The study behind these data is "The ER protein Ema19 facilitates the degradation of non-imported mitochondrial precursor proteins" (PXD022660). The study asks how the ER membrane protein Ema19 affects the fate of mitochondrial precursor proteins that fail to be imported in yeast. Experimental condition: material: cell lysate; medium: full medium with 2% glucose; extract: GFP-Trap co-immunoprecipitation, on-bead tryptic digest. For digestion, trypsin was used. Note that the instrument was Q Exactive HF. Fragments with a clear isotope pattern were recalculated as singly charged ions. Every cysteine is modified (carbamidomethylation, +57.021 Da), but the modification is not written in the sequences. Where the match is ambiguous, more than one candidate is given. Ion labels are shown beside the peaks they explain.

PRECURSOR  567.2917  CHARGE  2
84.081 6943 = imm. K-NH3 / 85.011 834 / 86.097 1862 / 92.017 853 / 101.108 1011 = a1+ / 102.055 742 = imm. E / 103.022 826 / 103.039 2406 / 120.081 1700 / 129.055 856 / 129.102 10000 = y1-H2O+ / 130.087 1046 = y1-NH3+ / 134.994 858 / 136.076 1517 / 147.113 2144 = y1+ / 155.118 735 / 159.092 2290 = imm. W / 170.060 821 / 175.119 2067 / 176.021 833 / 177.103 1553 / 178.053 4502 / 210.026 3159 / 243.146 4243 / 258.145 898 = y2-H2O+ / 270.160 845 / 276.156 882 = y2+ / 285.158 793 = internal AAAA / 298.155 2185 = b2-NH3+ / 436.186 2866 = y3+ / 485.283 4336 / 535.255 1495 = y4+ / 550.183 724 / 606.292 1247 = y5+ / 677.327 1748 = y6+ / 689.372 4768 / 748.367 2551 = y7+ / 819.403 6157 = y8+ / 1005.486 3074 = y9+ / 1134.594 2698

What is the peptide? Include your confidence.
KWAAAAVCEK (99%)

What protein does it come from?
Large ribosomal subunit protein eL14A (RPL14A, P36105, Saccharomyces cerevisiae), residues 84 to 93.

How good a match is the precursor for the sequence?
Expected m/z 567.2922; deviation -0.9 ppm.

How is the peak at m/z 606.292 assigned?
The peak at m/z 606.292 is y5+: the last 5 residues (AVCEK), charge 1+.